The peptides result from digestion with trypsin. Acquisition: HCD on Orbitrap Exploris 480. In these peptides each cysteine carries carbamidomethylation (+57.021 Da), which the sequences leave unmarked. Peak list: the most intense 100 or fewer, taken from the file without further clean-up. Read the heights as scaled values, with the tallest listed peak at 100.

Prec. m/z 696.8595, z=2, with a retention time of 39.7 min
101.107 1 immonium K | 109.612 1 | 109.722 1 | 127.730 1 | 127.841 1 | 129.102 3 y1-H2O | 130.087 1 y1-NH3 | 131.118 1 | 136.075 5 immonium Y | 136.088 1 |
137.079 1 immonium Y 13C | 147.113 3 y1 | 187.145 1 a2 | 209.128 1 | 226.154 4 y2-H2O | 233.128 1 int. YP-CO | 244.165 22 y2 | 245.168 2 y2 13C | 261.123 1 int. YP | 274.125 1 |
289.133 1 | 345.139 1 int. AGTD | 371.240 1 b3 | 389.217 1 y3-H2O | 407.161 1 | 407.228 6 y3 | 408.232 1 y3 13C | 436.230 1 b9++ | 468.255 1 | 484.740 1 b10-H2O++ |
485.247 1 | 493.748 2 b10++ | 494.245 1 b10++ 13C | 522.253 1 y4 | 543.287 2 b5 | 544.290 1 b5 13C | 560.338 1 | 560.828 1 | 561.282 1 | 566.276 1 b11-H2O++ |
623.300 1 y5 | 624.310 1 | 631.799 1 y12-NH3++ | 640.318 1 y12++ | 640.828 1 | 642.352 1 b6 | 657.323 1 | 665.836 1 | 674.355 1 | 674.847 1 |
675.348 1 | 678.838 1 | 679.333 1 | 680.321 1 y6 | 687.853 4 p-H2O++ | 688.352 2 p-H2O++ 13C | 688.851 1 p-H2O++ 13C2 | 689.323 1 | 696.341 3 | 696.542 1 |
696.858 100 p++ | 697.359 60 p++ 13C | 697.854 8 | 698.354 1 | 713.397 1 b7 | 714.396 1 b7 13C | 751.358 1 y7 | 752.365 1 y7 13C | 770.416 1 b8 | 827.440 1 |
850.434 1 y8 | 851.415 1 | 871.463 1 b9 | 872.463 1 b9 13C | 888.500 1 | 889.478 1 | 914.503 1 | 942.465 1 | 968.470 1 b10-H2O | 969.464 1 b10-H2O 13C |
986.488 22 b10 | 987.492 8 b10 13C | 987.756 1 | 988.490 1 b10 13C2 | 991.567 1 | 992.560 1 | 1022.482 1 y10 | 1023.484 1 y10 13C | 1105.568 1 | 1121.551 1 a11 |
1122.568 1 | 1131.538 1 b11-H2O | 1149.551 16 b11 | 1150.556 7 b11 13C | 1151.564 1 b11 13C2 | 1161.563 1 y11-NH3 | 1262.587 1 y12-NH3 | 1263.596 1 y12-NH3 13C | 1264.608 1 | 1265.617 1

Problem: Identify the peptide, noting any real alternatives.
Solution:
#1 ITRGDVAGTDYPK	confident

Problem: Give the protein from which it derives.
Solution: DUF4988 domain-containing protein (DWX27_08200, A0A412P9Z9, Bacteroides intestinalis), residues 507 to 519; it is shared, with other genes numbering 3.

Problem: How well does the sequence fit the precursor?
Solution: The error is 0.0 ppm relative to the theoretical m/z of 696.8595.

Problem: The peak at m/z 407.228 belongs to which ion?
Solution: You are looking at y3 at m/z 407.228, which corresponds to the last 3 residues (YPK), charge 1+.